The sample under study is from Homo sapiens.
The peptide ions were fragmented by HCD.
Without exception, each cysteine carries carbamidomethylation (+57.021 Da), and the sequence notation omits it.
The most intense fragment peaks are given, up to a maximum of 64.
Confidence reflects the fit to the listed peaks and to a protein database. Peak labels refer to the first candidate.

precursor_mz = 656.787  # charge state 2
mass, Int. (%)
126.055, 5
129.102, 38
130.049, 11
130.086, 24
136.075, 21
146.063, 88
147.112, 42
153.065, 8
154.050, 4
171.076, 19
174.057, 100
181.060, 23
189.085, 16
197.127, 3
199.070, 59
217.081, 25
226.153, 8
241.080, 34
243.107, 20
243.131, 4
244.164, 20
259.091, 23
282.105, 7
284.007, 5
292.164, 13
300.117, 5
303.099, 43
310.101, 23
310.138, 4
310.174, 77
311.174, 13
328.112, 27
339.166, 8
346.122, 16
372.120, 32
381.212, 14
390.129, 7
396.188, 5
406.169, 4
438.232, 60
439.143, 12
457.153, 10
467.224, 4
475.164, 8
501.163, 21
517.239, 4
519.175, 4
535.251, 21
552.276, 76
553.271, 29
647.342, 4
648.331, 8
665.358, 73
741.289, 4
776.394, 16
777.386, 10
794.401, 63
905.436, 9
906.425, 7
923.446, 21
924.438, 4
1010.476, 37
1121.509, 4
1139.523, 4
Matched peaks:
y1-H2O: 129.102
y1-NH3: 130.086
immonium Y: 136.075
a1: 146.063
y1: 147.112
b1: 174.057
int ES-CO: 189.085
int ES-H2O: 199.070
int ES: 217.081
int EE-H2O: 241.080
int NGA: 243.107
int EL: 243.131
int EE: 259.091
y2-H2O: 292.164
b2: 303.099
y2: 310.174
int ESE-H2O: 328.112
int ESE: 346.122
b3-H2O: 372.120
y3: 381.212
b3: 390.129
int NGAY: 406.169
y4: 438.232
int ESEE: 475.164
b4-H2O: 501.163
b4: 519.175
y5-NH3: 535.251
y5: 552.276
y6-NH3: 648.331
y6: 665.358
y7-H2O: 776.394
y7: 794.401
y8-H2O: 905.436
y8-NH3: 906.425
y8: 923.446
y9: 1010.476
y10-H2O: 1121.509
y10: 1139.523
Leading candidate: [+42.0106]-MESEELNGAYK (0.99)
Cleavages seen: 10 of 10 | Observed mass: 1311.559 Da | Order not fixed by the main ion series: none